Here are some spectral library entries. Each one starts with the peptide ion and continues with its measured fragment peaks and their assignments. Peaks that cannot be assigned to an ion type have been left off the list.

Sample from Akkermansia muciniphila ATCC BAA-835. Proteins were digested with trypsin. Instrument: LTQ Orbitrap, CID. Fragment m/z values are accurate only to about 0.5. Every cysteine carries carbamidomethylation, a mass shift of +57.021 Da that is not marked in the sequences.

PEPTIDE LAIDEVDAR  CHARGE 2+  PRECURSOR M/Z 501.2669
add_peak(185.1, 16) b2
add_peak(361.2, 16) y3
add_peak(492.3, 100) precursor-H2O(2+)
add_peak(589.3, 13) y5
add_peak(704.4, 28) y6
add_peak(817.2, 45) y7
add_peak(818.3, 21) y7 13C
Probability: 0.98

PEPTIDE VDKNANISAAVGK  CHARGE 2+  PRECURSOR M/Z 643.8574
add_peak(204.0, 9) y2
add_peak(303.1, 5) y3
add_peak(440.2, 4) b4-NH3
add_peak(457.1, 17) b4
add_peak(511.2, 8) b5-NH3
add_peak(528.2, 17) b5
add_peak(532.2, 21) y6
add_peak(536.9, 100) y11(2+)
add_peak(585.4, 5) y12-H2O(2+)
add_peak(594.5, 27) y12(2+)
add_peak(634.7, 51) precursor-H2O(2+)
add_peak(755.4, 18) b7
add_peak(759.3, 29) y8
add_peak(760.3, 5) y8 13C
add_peak(830.3, 39) y9
add_peak(831.4, 8) y9 13C
add_peak(913.4, 5) b9
add_peak(944.3, 82) y10
add_peak(967.3, 4) b10-NH3
add_peak(984.4, 15) b10
add_peak(1066.4, 7) b11-NH3
add_peak(1072.4, 6) y11
add_peak(1083.3, 31) b11
add_peak(1084.4, 5) b11 13C
Probability: 0.99